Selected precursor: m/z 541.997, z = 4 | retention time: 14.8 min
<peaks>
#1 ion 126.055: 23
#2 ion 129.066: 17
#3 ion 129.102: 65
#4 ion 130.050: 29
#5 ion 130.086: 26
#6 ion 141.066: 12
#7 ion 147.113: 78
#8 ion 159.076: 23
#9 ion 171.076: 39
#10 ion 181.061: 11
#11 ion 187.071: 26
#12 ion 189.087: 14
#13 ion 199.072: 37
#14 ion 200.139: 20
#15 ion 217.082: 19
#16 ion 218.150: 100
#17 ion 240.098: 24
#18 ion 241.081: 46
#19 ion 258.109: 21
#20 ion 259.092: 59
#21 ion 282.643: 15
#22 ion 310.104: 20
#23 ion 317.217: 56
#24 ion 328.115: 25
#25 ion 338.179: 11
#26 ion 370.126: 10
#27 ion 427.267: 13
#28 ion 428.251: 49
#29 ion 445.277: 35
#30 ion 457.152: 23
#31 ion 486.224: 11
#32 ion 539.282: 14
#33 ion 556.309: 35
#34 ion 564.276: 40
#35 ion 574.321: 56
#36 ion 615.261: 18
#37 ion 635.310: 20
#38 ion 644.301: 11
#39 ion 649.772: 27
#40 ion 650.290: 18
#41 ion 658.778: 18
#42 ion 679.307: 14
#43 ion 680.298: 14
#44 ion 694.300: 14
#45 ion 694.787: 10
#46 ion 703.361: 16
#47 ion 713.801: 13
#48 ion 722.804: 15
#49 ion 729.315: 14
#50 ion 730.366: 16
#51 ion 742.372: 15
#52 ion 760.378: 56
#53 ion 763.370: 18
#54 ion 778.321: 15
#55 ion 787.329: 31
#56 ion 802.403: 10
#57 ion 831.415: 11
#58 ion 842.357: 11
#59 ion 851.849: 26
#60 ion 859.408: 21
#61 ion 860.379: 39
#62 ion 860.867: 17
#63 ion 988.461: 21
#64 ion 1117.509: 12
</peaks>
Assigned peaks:
ion	m/z
y1	147.113
y2	218.150
y3	317.217
y4	445.277
y5	574.321
y6	703.361
y7	760.378
y8	831.415
y15+++	564.276
y18+++	679.307
b2	217.082
y1-H2O	129.102
y1-NH3	130.086
y2-H2O	200.139
y4-H2O	427.267
y4-NH3	428.251
y5-H2O	556.309
y7-H2O	742.372
y12-NH3++	644.301
b2-H2O	199.072
b3-H2O	328.115
b4-H2O	457.152
b8-H2O++	486.224
b10-H2O++	615.261
b11-H2O++	658.778
b12-H2O++	694.300
b12-NH3++	694.787
b13-H2O++	722.804
b14-H2O++	787.329
b15-H2O++	851.849
a2	189.087
internal AG	129.066
internal SA-H2O	141.066
internal SA	159.076
internal GE	187.071
internal EQ-H2O	240.098
internal EE-H2O	241.081
internal EQ	258.109
internal EE	259.092
Proposed peptide: ESEEEEKKEESAGEEQVAK
Reliability: very strong
Chemical formula: C87H141N23O41
Calculated mass: 2163.9655 Da
Intensity explained: 72%
Backbone bonds with an ion: 11 of 18
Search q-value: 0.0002
Taxon: Mus musculus
Precursor neutral mass: 2163.959 Da
Stretches of unproven order: E5-S11

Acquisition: Species listed for the study: Homo sapiens and Mus musculus. Experimental condition: strain: C57BL/6; material: cerebellum; genotype: wild type; extract: whole tissue lysate (8 M urea); method: Orbitrap Exploris 480. The enzyme used for digestion was trypsin. Fragmentation type: HCD.